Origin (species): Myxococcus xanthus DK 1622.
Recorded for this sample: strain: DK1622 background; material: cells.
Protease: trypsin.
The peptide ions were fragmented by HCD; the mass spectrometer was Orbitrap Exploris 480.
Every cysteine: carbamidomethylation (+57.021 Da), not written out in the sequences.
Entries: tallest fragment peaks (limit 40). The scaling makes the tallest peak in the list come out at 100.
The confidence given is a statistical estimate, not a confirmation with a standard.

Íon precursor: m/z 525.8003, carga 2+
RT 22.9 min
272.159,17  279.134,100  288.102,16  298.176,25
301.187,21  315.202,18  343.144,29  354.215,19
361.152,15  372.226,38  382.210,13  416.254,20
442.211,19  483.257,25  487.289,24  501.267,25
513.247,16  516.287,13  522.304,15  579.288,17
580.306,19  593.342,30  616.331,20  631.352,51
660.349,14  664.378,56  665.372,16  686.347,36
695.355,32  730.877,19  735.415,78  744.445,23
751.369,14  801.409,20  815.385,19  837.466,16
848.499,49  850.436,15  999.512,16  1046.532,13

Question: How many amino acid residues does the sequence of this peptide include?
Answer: The peptide has 10 residues.

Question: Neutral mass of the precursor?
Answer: 1049.586 Da, which is the difference m/z − 1.00728 multiplied by 2.

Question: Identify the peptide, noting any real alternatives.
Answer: TTLAAAYALR
Probability: 99%

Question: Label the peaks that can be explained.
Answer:
b_3-H2O: 298.176
y_4: 522.304
y_5: 593.342
y_6: 664.378
y_7: 735.415
y_8: 848.499
Probably co-isolated: GAMTVALEGGAEATKAP [z=3] - y_3 315.202, b_4 361.152, y_5 487.289, y_6 616.331, y_9 801.409